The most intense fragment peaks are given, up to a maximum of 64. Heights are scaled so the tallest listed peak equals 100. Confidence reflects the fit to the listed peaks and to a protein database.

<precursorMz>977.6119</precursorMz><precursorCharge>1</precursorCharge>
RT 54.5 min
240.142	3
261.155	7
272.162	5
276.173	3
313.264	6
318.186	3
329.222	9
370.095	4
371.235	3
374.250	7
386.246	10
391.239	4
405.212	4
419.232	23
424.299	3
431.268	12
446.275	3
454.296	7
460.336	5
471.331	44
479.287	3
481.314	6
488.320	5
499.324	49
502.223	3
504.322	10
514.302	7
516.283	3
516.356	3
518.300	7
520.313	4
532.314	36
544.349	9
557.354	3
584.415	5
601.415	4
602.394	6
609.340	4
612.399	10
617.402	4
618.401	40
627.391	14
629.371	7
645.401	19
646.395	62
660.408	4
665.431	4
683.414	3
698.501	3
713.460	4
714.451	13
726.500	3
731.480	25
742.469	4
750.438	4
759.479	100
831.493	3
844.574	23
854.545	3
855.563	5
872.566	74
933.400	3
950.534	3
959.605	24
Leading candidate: KVTGIFLLS (high, 99%)
Formula: C47H80N10O12 | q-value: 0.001 | Protein: Serine protease inhibitor Kazal-type 1 (SPINK1, P00995) | Observed mass: 976.605 Da | Order taken from the database: K1-V2
Interpreted peaks: 759.48: b7, 872.57: b8, 646.40: b6, 499.32: b5, 471.33: a5, 618.40: a6, 731.48: a7, 959.61: prec-H2O, 419.23: int TGIF, 844.57: a8, 431.27: int GIFL, 386.25: b4, 329.22: b3, 629.37: b6-NH3, 374.25: int IFL, 481.31: b5-H2O, 272.16: int TGI, 750.44: y7, 479.29: y4, 371.24: int VTGI, 318.19: int GIF, 831.49: y8-H2O, 854.55: b8-H2O

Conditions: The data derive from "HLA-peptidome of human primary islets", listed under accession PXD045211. Organism(s): Homo sapiens. Conditions of this sample: material: pancreatic islets; clinical group: non-diabetic donor; treatment: none (untreated); extract: HLA class I-bound peptides (W6/32 immunoprecipitation). The workflow contained no protease digestion step. Spectra from timsTOF SCP.